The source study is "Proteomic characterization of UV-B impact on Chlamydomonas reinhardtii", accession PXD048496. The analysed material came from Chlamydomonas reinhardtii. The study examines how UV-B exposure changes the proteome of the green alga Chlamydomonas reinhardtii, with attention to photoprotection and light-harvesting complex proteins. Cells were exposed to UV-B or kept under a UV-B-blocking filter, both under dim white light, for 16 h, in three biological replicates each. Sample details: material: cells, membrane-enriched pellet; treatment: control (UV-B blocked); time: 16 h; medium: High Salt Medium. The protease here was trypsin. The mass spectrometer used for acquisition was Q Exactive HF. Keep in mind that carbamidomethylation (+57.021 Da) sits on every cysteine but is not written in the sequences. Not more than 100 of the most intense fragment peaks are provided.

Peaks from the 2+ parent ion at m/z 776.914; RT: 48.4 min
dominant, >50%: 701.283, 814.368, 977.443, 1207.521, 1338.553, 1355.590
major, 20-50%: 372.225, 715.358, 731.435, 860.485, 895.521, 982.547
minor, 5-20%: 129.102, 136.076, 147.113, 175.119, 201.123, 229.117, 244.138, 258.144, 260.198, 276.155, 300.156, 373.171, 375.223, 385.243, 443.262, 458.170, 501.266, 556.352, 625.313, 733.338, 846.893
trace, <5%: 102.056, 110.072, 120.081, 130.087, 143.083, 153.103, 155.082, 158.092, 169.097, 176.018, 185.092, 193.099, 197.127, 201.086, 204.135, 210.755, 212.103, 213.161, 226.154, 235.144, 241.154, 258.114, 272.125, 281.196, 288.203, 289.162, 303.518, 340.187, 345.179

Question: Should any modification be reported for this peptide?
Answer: The answer is no.

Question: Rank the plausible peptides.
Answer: DLAAEASPLELAPAGK (prob. 99%)

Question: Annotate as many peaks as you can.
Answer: 147.113 y1, 204.135 y2, 372.225 y4, 443.262 y5, 556.352 y6, 895.521 y9, 982.547 y10, 229.117 b2, 300.156 b3, 129.102 y1-H2O, 130.087 y1-NH3, 258.144 y3-NH3, 201.123 a2, 102.056 imm E

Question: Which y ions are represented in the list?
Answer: y1, y2, y4, y5, y6, y9 and y10.